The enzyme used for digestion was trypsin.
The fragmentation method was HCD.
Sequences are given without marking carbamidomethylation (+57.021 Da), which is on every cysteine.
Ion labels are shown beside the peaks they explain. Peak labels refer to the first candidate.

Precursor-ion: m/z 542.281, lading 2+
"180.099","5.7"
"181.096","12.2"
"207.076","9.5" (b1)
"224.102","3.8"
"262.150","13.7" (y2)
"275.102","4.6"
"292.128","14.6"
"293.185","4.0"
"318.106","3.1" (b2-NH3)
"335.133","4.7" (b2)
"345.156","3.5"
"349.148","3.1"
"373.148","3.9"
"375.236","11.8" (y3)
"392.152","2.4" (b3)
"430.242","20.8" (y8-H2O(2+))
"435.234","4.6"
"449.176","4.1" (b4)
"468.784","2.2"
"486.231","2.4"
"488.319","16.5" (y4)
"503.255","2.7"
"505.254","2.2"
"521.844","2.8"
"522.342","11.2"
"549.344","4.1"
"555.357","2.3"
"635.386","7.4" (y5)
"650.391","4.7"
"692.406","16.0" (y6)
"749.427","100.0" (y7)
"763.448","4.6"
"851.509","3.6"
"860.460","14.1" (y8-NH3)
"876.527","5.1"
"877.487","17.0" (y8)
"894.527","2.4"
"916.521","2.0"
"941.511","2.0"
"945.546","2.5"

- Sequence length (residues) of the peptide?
  The peptide is 9 residues long.

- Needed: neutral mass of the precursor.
  Neutral mass: 1082.547 Da; formula: (m/z − 1.00728) × 2.

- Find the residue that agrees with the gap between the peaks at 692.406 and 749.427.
  The gap is 57.021, which matches glycine (G), residue mass 57.021.

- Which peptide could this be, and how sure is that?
  (+43.01)-YQGGFLISR [0.99]